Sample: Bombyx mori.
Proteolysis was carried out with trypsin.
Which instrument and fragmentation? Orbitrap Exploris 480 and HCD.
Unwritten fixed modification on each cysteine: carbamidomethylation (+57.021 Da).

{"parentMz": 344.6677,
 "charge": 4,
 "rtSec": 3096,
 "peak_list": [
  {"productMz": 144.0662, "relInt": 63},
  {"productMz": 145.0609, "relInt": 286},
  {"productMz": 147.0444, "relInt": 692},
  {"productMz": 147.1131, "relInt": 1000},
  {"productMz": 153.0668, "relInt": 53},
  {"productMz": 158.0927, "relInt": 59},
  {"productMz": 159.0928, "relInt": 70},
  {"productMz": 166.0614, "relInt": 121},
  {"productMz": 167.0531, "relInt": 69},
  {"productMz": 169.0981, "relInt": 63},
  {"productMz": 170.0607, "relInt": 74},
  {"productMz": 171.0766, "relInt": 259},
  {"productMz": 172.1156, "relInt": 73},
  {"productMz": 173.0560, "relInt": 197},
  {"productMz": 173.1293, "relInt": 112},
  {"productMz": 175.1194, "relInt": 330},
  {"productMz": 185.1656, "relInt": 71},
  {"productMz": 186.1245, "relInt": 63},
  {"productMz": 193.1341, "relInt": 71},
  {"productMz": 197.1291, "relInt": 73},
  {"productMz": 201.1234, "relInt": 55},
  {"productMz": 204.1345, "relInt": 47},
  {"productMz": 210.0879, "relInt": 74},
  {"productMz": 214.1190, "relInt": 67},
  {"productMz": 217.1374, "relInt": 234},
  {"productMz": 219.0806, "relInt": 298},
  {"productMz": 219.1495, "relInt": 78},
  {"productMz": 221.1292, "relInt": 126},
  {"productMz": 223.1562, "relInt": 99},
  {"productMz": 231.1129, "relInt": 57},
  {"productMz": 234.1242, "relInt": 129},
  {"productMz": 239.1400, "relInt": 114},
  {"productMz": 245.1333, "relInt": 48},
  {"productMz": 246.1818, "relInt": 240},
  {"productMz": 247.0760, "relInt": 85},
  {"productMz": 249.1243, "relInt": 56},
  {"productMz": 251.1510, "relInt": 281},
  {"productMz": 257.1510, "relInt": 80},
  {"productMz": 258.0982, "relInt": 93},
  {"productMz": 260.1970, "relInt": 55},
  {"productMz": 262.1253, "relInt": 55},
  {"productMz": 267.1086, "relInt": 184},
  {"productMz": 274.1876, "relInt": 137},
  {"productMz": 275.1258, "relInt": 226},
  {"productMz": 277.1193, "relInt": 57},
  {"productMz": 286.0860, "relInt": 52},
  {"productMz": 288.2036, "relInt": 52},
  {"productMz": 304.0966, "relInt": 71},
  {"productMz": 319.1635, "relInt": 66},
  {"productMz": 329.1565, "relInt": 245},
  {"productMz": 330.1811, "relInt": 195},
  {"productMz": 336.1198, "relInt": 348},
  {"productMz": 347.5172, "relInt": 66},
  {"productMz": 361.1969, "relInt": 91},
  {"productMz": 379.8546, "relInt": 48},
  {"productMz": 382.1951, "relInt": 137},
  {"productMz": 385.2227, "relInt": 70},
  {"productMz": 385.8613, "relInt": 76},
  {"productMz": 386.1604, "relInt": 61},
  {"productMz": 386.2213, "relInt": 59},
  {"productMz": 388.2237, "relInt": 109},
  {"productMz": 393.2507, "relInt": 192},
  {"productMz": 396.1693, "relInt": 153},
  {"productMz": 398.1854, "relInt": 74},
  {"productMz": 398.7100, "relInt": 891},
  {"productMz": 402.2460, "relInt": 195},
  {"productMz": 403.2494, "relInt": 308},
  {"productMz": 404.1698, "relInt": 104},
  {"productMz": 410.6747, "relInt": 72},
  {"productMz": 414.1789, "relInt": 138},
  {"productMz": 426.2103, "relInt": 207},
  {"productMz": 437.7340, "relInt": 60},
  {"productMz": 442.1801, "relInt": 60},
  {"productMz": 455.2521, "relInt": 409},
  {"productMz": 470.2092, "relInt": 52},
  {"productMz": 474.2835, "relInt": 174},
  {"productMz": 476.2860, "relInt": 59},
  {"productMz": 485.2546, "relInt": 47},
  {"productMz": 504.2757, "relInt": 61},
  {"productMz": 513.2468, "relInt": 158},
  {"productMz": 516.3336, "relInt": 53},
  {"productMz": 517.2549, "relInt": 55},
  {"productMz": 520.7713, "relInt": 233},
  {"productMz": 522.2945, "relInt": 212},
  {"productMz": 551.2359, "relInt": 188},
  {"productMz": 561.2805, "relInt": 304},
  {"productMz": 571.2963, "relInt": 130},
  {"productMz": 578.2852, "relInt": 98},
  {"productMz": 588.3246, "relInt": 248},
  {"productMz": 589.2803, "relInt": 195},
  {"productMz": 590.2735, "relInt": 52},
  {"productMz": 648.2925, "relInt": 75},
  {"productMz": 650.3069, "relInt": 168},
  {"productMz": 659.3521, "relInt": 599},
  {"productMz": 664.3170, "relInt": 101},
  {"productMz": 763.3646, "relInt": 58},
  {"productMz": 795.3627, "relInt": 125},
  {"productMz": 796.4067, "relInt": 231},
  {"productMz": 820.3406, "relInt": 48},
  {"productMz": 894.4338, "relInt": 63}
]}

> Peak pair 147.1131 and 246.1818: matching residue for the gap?
The residue matching the gap of 99.0687 is valine (V), residue mass 99.0684.

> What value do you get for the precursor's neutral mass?
(m/z − 1.00728) × 4 = 1374.642 Da.

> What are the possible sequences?
YGDMLHHEFVK
P(correct): 0.99

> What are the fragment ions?
147.1131: y1, 197.1291: y3²⁺, 246.1818: y2, 304.0966: int GDM, 330.1811: y5²⁺, 336.1198: b3, 347.5172: y8³⁺, 385.8613: y9³⁺, 386.1604: int HHE-H2O, 393.2507: y3, 396.1693: int HEF-H2O, 398.7100: y6²⁺, 404.1698: int HHE, 414.1789: int HEF, 455.2521: y7²⁺, 513.2468: int HEFV, 517.2549: int LHHE, 520.7713: y8²⁺, 522.2945: y4, 551.2359: int HHEF, 578.2852: y9²⁺, 659.3521: y5, 796.4067: y6

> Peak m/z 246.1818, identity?
The peak at m/z 246.1818 is y2: the last 2 residues (VK), charge 1+.